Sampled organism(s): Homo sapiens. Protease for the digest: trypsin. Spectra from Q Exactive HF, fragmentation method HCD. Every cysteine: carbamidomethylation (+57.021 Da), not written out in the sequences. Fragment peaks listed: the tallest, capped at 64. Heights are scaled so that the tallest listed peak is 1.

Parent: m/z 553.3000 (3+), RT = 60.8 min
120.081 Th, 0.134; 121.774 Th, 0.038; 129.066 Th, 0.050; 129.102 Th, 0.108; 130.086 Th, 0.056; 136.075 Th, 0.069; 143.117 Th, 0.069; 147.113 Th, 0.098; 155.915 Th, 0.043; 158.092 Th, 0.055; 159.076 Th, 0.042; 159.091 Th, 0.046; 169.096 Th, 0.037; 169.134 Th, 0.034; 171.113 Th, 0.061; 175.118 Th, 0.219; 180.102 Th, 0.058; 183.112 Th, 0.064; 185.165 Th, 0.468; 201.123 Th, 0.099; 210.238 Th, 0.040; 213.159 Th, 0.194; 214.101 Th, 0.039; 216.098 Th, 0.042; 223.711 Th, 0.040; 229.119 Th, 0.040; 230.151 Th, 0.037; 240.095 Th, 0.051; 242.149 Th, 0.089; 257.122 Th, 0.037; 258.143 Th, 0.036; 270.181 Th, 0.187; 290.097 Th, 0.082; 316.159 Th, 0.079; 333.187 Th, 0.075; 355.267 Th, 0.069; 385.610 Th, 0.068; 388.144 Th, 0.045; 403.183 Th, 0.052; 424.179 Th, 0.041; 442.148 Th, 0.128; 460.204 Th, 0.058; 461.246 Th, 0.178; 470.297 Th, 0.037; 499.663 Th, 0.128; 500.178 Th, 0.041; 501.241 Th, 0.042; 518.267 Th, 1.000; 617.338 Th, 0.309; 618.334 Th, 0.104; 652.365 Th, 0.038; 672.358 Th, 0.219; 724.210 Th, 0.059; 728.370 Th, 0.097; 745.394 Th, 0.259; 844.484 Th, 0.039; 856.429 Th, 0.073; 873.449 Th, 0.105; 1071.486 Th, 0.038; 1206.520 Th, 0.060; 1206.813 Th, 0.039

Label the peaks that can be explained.
y1 +R at 175.12, y3 +SA at 333.19, y5 +GA at 461.25, y6 +G at 518.27, y7 +V at 617.34, y8 +Q at 745.39, y9 +Q at 873.45, b2 +VI at 213.16, b3 +G at 270.18, b5 +LS at 470.30, b7 +SD at 672.36, y1-NH3 at 158.09, y3-NH3 at 316.16, y6-NH3 at 501.24, y8-NH3 at 728.37, y9-NH3 at 856.43, a2 at 185.17, int. GA at 129.07, int. IG-CO at 143.12, int. AS at 159.08, int. IG at 171.11, int. LS-H2O at 183.11, int. LS at 201.12, int. GAS at 216.10, int. DL at 229.12, int. LQ at 242.15, int. QQ at 257.12, int. GLS at 258.14, int. SSD at 290.10, int. LSSD at 403.18

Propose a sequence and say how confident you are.
VIGLSSDLQQVGGASAR (very strong, 99%)